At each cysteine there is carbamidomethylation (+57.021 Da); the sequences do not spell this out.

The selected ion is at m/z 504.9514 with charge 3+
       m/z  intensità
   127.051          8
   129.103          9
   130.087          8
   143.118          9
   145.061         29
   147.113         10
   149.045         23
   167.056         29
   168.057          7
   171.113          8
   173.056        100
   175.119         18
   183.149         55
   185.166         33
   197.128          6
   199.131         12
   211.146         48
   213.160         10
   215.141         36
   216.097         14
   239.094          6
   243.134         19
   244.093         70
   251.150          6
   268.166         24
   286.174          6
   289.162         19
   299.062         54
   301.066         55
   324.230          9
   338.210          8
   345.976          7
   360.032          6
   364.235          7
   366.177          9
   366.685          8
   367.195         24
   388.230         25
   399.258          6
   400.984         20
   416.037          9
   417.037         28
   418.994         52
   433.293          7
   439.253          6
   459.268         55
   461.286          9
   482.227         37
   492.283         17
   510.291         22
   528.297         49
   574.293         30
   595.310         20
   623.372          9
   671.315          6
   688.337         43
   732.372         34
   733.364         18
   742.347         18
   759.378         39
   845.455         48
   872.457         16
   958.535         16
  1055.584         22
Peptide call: EIIATLLANDAVNR
Reliability: confident, 99%
Precursor error: +1.1 ppm | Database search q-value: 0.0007 | Taxon: Brucella abortus | Stretches of unproven order: E1-I2, I3-T5
Assignments: 459.268 [y4], 528.297 [b5], 688.337 [y6], 759.378 [y7], 215.141 [a2], 574.293 [y5], 388.230 [y3], 268.166 [internal IAT-H2O], 510.291 [b5-H2O], 289.162 [y2], 243.134 [b2], 742.347 [y7-NH3], 175.119 [y1], 872.457 [y8], 623.372 [b6-H2O], 338.210 [b3-H2O], 671.315 [y6-NH3], 286.174 [internal IAT], 399.258 [internal IIAT]

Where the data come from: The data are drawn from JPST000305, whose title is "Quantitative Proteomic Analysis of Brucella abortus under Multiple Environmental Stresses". The material is from Brucella abortus. Sample conditions: strain: 104-M; material: cells. The protein sample was treated with trypsin for digestion. Run on Q Exactive.